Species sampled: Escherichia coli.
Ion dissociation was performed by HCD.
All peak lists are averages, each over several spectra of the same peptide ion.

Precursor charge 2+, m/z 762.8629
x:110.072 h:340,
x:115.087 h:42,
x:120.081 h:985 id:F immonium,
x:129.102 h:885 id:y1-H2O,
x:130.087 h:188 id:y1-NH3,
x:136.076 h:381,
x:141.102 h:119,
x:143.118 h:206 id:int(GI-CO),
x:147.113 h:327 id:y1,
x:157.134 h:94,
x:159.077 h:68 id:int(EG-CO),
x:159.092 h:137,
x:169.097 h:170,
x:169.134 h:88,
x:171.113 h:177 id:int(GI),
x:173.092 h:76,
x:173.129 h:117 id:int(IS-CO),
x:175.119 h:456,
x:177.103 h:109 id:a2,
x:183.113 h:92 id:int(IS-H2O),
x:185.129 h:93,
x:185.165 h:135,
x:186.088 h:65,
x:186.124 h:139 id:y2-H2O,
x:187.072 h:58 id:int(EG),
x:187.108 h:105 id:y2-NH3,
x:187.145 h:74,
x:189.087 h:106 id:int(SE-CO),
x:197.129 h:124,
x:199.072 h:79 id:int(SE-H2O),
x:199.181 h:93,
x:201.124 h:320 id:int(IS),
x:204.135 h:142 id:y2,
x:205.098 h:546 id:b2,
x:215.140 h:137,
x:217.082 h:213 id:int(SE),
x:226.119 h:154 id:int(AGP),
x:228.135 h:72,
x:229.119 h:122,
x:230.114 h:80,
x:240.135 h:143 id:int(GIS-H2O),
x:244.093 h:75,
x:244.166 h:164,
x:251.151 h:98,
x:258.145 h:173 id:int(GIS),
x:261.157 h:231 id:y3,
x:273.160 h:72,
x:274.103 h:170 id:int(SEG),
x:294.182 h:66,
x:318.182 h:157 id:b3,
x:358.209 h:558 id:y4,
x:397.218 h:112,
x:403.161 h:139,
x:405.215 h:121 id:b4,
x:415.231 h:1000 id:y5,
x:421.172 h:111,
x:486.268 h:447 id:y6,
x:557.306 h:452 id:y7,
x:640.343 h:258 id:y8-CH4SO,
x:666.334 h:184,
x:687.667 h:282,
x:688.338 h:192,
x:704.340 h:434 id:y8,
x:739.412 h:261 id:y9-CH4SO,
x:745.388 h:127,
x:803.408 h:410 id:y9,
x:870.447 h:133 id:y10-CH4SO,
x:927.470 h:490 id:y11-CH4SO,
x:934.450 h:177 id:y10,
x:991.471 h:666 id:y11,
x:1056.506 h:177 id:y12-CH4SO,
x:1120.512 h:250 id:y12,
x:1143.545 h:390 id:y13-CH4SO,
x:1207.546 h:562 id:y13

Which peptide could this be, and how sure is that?
FGISEGMVM[Oxidation]AAGPGGK
Conf.: 98%
Competing matches: -

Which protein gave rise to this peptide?
Methionine--tRNA ligase (metG, P00959), residues 644 to 659.